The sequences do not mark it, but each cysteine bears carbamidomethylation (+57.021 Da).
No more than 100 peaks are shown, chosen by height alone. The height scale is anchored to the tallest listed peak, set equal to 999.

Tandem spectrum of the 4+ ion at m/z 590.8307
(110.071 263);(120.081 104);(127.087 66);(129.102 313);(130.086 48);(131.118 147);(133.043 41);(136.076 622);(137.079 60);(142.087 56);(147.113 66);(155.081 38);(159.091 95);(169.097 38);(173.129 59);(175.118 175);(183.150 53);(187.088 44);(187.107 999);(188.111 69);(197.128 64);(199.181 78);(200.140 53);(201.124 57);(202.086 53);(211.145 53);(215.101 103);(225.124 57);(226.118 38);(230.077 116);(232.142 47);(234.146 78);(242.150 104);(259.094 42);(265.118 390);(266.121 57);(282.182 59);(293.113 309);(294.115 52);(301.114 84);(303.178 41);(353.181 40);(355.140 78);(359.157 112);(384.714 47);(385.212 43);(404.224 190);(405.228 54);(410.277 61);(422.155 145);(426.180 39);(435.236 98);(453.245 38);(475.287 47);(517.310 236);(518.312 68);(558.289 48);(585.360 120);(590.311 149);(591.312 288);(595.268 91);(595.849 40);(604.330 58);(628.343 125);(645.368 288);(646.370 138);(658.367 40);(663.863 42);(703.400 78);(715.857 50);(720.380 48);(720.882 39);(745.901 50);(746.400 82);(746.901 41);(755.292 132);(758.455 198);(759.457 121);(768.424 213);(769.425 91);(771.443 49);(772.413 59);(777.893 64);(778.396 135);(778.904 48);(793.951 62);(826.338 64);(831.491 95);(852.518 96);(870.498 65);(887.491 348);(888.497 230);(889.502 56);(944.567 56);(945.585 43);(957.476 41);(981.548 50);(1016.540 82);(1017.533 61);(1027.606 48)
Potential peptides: {"LQGSM(ox)LKPSSLVVVHPLAKPGAD": 0.70, "anything else": 0.30}
Peaks accounted for: 359.157 [y(4)+] | 558.289 [y(6)+] | 768.424 [y(8)+] | 384.714 [y(8)++] | 453.245 [y(9)++] | 793.951 [y(16)++] | 242.150 [b(2)+] | 225.124 [b(2)-NH3+] | 110.071 [imm H] | 385.212 [y(8)++ iso1] | 769.425 [y(8)+ iso1]

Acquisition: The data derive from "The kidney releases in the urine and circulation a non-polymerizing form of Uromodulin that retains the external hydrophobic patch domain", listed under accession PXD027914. The specimen is from Homo sapiens. Enzyme: trypsin. Acquired with HCD fragmentation.